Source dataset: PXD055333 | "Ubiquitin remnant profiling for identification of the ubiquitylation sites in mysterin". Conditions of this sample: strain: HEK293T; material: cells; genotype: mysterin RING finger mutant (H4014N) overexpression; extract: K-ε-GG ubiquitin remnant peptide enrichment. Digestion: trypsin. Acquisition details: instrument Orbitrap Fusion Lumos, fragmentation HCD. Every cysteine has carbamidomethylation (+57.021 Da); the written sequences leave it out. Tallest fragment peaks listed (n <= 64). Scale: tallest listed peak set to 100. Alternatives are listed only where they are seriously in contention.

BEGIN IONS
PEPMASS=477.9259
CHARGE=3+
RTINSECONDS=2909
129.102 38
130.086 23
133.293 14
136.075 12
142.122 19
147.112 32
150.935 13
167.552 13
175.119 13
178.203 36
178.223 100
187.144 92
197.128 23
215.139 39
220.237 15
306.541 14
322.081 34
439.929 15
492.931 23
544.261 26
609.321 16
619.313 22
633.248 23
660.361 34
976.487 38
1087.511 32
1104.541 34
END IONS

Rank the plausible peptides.
1. ITLQDK[GG]QNMVK - confident

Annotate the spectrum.
a2 = 187.144, b2 = 215.139, y7 = 976.487, y1-H2O = 129.102, y8 = 1104.541, y1 = 147.112, y8-NH3 = 1087.511, y8-NH3^2 = 544.261, y1-NH3 = 130.086, b2-H2O = 197.128, y5 = 619.313, y9^2 = 609.321

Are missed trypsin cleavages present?
Count: 0.

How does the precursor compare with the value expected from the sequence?
Theoretical m/z 477.9257; mass error +0.5 ppm.